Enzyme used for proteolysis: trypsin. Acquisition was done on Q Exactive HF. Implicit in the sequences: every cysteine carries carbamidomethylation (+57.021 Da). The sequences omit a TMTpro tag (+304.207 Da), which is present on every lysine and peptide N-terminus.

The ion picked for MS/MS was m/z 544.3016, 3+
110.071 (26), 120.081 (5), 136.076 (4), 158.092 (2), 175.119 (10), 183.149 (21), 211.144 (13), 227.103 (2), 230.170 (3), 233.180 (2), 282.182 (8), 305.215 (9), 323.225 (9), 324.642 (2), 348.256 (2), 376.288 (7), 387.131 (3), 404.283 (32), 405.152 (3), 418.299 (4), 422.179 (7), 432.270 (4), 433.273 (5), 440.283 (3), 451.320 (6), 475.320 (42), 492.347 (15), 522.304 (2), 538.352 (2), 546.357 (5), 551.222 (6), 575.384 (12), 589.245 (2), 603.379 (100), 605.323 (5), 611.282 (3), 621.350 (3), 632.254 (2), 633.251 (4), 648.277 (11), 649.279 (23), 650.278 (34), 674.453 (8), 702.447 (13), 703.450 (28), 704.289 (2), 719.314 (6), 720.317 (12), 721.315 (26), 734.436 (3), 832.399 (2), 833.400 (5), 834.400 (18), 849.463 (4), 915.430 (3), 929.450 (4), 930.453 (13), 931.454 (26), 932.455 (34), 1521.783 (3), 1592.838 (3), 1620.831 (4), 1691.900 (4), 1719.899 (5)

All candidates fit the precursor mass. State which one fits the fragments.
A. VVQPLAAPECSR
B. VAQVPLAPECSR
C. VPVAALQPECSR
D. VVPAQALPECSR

Answer: B (VAQVPLAPECSR).

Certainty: secure, 99%
Marked peaks: 175.119 [y1] | 422.179 [y3] | 551.222 [y4] | 648.277 [y5] | 324.642 [y5^2] | 719.314 [y6] | 832.399 [y7] | 929.450 [y8] | 404.283 [b1] | 475.320 [b2] | 603.379 [b3] | 702.447 [b4] | 158.092 [y1-17] | 405.152 [y3-17] | 376.288 [a1] | 575.384 [a3] | 674.453 [a4] | 282.182 [internal PLA] | 387.131 [internal PEC] | 305.215 [intact tag]